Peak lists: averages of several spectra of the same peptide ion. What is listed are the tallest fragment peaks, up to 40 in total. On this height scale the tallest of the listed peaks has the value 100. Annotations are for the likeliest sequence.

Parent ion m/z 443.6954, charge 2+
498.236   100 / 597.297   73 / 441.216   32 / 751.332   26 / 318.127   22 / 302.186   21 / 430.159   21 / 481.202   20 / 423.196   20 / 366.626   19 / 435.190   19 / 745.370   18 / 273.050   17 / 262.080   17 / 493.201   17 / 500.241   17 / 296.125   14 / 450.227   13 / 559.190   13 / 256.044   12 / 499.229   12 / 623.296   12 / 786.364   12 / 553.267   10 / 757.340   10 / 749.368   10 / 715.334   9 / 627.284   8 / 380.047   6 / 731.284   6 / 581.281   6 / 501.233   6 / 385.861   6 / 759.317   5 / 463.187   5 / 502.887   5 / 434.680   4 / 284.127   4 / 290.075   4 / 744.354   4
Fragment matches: a2 at 262.080 | b2 at 290.075 | y3-H2O at 423.196 | precursor-H2O²⁺ at 434.680 | precursor-NH3²⁺ at 435.190 | y3 at 441.216 | y4-NH3 at 481.202 | y4 at 498.236 | y5 at 597.297 | y6 at 757.340
Putative IDs:
1. EC[Carbamidomethyl]VGHER (99%)
Mods: carbamidomethylation on C2; Theoretical neutral mass: 885.3763 Da; Explained intensity: 46%; Protein match: 4-hydroxy-tetrahydrodipicolinate synthase, chloroplastic (P26259); Taxon: Zea mays; Stretches of unproven order: H5-R7

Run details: organism=Zea mays. Acquired with CID fragmentation.